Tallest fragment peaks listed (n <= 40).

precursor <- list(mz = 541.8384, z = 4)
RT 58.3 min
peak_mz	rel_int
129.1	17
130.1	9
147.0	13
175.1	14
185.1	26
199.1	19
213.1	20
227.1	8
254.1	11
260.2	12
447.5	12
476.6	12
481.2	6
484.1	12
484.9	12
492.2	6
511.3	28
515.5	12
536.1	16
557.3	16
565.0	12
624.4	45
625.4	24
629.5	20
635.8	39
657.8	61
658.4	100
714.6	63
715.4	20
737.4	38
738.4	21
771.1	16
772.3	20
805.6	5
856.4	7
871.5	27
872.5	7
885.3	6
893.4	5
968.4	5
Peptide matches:
- RPKPEGHLKLGTILKVHIK, probability 90%
PTMs: none | Chemical formula: C100H174N30O23 | Error: -5.7 ppm | Explained intensity: 45% | Stretches of unproven order: R1-P2, K3-T12, K15-V16
Ion assignments:
y1+	147.0
y2+	260.2
y3++	199.1
y5+	624.4
y6+	737.4
b2+	254.1
b12++	657.8
b13++	714.6
b14++	771.1
b17+++	635.8
a1+ or y1-H2O+	129.1
b13+++ or y8++	476.6
y6+ isotope	738.4

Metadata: Digestion enzyme: trypsin. Instrument = Orbitrap Fusion; fragmentation = HCD. Fragment tolerance: 0.5 m/z.